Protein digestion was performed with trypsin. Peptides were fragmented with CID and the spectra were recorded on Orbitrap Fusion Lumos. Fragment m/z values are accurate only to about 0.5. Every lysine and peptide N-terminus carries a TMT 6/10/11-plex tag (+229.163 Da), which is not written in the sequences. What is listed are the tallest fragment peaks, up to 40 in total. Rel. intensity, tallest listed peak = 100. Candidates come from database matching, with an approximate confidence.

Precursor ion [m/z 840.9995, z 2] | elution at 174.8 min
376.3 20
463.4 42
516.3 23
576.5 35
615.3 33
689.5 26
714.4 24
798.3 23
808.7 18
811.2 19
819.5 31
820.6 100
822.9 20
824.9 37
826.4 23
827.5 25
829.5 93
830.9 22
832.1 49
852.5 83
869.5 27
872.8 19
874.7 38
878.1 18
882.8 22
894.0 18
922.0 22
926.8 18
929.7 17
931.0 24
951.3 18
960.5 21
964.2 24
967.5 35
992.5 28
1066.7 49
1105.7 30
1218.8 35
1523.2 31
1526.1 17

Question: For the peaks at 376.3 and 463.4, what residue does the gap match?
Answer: The residue matching the gap of 87.1 is serine (S), residue mass 87.0.

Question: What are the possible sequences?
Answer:
- AQSVVDYLISK, very high

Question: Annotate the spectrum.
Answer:
376.3	y1
463.4	y2
516.3	b3
576.5	y3
615.3	b4
689.5	y4
714.4	b5
829.5	b6
832.1	p-H2O++
852.5	y5
967.5	y6
992.5	b7
1066.7	y7
1105.7	b8
1218.8	b9

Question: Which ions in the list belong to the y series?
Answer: y1, y2, y3, y4, y5, y6 and y7.

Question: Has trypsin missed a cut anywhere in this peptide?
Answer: There are none.